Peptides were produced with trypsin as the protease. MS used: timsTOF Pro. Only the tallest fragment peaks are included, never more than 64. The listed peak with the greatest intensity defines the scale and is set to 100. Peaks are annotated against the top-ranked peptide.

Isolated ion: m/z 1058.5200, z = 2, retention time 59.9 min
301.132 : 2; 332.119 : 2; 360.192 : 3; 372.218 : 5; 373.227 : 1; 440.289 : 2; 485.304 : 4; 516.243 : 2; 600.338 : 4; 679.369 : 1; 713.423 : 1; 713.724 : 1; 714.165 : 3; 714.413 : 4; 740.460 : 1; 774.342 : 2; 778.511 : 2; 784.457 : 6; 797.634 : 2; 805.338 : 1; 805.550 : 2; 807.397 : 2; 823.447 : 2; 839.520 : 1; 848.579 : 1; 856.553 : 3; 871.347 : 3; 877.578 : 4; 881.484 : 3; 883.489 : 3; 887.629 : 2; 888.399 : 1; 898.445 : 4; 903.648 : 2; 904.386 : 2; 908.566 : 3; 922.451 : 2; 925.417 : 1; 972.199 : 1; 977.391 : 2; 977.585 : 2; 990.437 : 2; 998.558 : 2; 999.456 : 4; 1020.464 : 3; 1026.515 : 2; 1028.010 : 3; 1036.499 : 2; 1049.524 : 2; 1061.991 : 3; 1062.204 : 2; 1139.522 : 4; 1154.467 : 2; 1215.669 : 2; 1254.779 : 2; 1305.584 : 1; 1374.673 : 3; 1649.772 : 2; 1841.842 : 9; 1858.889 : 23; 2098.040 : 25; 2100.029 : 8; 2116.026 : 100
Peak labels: 372.218 = y3, 485.304 = y4, 600.338 = y5, 713.423 = y6, 784.457 = y7, 998.558 = y9, 1858.889 = y16, 990.437 = b9, 1841.842 = b17, 1049.524 = parent-H2O^2, 2116.026 = parent
Interpretation: VGTPLM[Oxidation]QC[Carbamidomethyl]SQDVAIDLPQK
Certainty: very strong
Precursor mass error: -4.1 ppm
Explained intensity: 52%
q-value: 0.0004
Neutral mass: 2115.025 Da
Residues the ladder does not order: V1-T3, P4-S9, D11-V12, Q18-K19